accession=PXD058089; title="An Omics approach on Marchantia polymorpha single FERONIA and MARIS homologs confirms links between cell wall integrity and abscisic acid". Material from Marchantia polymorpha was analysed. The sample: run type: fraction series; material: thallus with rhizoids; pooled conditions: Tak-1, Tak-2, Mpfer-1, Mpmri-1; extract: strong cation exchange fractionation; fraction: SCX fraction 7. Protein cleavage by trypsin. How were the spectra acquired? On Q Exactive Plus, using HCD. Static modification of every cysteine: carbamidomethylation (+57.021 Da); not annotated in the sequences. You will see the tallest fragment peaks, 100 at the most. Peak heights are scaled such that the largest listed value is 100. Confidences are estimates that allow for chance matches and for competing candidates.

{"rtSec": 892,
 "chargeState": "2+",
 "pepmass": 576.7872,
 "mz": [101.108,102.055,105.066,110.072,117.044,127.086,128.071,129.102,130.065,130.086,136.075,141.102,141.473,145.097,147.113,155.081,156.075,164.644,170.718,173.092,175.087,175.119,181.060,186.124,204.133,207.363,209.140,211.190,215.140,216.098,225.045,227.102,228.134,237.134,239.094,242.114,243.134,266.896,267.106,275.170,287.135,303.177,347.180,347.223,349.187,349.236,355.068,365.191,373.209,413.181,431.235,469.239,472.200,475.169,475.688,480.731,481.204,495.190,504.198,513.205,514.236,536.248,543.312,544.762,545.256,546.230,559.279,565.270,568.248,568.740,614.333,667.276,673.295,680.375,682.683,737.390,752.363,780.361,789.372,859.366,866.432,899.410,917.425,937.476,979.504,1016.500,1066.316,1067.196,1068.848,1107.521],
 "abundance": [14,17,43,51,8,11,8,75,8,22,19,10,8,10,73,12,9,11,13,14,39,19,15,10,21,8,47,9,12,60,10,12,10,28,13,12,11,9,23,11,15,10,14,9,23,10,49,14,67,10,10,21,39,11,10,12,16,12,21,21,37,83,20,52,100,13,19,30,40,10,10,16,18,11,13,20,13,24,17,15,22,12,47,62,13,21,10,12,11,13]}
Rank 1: SQAEGHGIPEK, probability 99%
PTMs: none | Elemental formula: C48H77N15O18 | Theoretical neutral mass: 1151.5571 Da | Mass error: +2.4 ppm | Share of listed intensity explained: 30% | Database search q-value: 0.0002 | From protein: N-acetyltransferase domain-containing protein (Mp_4g16870, A0AAF6BAN1) | Residues: 248-258 | Protein's organism: Marchantia polymorpha
Peaks accounted for:
ion	m/z
y1-H2O	129.102
y1	147.113
y3	373.209
y9	937.476
b2	216.098
H immonium	110.072
b8	780.361
y8	866.432
y1-NH3	130.086
y9++	469.239
y7	737.390
y5	543.312
E immonium	102.055
b7	667.276
b3	287.135
K immonium	101.108
a8	752.363
y6	680.375
Likely also present: HVQAVEDEAR, charge 2, m/z 577.28; its peaks: y1 175.119, b2 237.134, b3 365.191, y7 789.372, y8 917.425, y9 1016.500